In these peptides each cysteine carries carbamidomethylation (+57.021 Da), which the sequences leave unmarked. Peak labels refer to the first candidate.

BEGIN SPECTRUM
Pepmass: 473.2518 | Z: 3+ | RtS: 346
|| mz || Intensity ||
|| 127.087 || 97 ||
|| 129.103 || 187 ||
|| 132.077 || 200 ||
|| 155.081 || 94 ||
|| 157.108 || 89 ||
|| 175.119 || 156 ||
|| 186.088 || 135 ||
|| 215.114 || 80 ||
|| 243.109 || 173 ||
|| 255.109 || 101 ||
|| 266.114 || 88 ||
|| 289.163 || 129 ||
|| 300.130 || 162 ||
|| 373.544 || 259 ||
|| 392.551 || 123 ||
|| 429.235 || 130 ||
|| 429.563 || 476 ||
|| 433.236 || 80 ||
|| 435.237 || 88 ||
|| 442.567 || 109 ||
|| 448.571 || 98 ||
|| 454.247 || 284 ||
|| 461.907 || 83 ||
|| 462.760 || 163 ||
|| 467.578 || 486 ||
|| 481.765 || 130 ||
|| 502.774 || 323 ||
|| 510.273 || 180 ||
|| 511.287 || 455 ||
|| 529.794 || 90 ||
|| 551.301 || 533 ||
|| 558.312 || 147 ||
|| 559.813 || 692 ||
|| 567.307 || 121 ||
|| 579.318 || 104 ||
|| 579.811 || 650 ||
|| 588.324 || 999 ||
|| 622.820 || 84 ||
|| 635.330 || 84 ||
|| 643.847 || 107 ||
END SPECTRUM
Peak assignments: 127.087 -> int GP-CO, 155.081 -> int GP, 157.108 -> y1-H2O, 175.119 -> y1, 186.088 -> int GQ, 215.114 -> a3, 243.109 -> b3, 289.163 -> y2, 300.130 -> b4, 392.551 -> y10^3+, 435.237 -> y11^3+, 454.247 -> y7-NH3^2+, 462.760 -> y7^2+, 467.578 -> prec-NH3^3+, 502.774 -> y8-NH3^2+, 511.287 -> y8^2+, 551.301 -> y9-NH3^2+, 559.813 -> y9^2+, 579.318 -> y10-H2O^2+, 579.811 -> y10-NH3^2+, 588.324 -> y10^2+, 643.847 -> y11-NH3^2+
Putative IDs:
1. GGQGPPPPRRENR (very strong, 99%)
PTMs: none | Precursor error: +0.1 ppm | Explained intensity: 70% | Measured neutral mass: 1416.734 Da

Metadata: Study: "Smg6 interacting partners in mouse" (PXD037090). Organism of origin: Mus musculus. Sample details: material: testis lysate; treatment: immunoprecipitation with anti-SMG6. Proteins were subjected to digestion with trypsin. The peptide ions were fragmented by HCD; the mass spectrometer was LTQ Orbitrap Elite.